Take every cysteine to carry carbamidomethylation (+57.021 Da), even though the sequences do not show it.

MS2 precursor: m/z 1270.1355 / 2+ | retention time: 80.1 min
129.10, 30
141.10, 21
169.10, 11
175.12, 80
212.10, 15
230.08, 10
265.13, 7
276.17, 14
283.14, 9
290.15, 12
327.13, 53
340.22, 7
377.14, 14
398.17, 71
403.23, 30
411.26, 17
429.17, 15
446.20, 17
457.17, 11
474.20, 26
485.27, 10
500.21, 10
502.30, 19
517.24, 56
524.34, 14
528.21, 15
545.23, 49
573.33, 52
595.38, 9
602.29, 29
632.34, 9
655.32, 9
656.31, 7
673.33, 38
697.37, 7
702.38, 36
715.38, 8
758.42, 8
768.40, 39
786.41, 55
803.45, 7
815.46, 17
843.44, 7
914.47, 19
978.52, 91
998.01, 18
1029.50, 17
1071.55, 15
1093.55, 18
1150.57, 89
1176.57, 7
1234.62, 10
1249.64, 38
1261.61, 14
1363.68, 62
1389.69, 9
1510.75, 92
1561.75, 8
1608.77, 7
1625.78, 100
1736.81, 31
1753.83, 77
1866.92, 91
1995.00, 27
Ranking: {"APNDFKLQDFNVGDYIEAVLDR": 0.99}
Chemical formula: C114H171N29O37; Matched intensity: 89%; Cleavages seen: 21 of 21; Species: Homo sapiens; Order not shown by the fragments: none
Peaks accounted for:
129.10, 30 ?
141.10, 21 a2
169.10, 11 b2
175.12, 80 y1
212.10, 15 internal-PN
230.08, 10 internal-ND
265.13, 7 b3-H2O
276.17, 14 internal-FK
283.14, 9 b3
290.15, 12 y2
327.13, 53 internal-PND
340.22, 7 ?
377.14, 14 internal-NDF
398.17, 71 b4
403.23, 30 y3
411.26, 17 ?
429.17, 15 ?
446.20, 17 ?
457.17, 11 ?
474.20, 26 internal-PNDF
485.27, 10 y4-NH3
500.21, 10 ?
502.30, 19 y4
517.24, 56 a5
524.34, 14 ?
528.21, 15 b5-NH3
545.23, 49 b5
573.33, 52 y5
595.38, 9 ?
602.29, 29 internal-PNDFK
632.34, 9 ?
655.32, 9 b6-H2O
656.31, 7 b6-NH3
673.33, 38 b6
697.37, 7 ?
702.38, 36 y6
715.38, 8 ?
758.42, 8 ?
768.40, 39 b7-H2O
786.41, 55 b7
803.45, 7 ?
815.46, 17 y7
843.44, 7 ?
914.47, 19 b8
978.52, 91 y8
998.01, 18 y17^2
1029.50, 17 b9
1071.55, 15 y18^2
1093.55, 18 y9
1150.57, 89 y10
1176.57, 7 b10
1234.62, 10 y21^2
1249.64, 38 y11
1261.61, 14 prec-NH3^2
1363.68, 62 y12
1389.69, 9 ?
1510.75, 92 y13
1561.75, 8 ?
1608.77, 7 ?
1625.78, 100 y14
1736.81, 31 y15-NH3
1753.83, 77 y15
1866.92, 91 y16
1995.00, 27 y17

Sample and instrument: Sample organism: Homo sapiens. Conditions of this sample: clinical group: histologically normal; time: fetal; material: heart; extract: basic reversed-phase peptide fractionation; method: basic reversed-phase fractionation, LTQ Orbitrap Elite; fraction: 27. The enzyme used for digestion was trypsin. The experiment used HCD for fragmentation.